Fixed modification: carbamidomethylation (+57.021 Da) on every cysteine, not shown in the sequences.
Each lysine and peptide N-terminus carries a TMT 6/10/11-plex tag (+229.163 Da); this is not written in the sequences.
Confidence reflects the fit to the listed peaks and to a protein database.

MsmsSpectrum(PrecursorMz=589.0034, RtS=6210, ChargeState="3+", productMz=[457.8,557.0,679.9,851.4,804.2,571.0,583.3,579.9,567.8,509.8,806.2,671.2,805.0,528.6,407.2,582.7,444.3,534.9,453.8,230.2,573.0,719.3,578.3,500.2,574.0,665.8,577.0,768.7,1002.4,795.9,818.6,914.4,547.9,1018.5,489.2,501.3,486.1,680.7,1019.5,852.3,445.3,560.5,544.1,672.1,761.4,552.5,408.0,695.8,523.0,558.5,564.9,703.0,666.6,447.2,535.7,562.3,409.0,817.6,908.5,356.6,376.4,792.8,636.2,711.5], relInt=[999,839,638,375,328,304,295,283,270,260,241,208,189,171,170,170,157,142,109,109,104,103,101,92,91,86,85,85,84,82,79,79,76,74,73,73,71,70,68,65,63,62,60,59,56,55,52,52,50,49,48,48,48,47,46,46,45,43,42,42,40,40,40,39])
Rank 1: RNVLSDSKPAGY
Match confidence: very likely
Mods: only the fixed ones | Chemical formula: C72[13C]8H131N19[15N]2O23 | Share of listed intensity explained: 38% | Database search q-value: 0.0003 | Species: Rattus norvegicus | Termini: one end was not made by the enzyme
Assignments: 407.2 -> y4 | 408.0 -> y4 M+1 | 453.8 -> b8+++ | 457.8 -> b6++ | 500.2 -> b2 | 509.8 -> b10+++ | 528.6 -> b11+++ | 583.3 -> parent-H2O+++ | 679.9 -> b8++ | 719.3 -> b9-H2O++ | 851.4 -> y6 | 852.3 -> y6 M+1 | 914.4 -> b6

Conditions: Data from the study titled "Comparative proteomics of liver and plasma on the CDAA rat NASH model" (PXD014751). Source species: Rattus norvegicus. Sample details: strain: Han Wistar (RjHan:WI); time: 12 weeks on diet; diet: CDAA and CSAA animals mixed in one TMT plex. The peptides come from proteins digested with trypsin. Instrument: Orbitrap Fusion Lumos, CID. Low-resolution MS/MS; allow 0.5 m/z on fragment masses.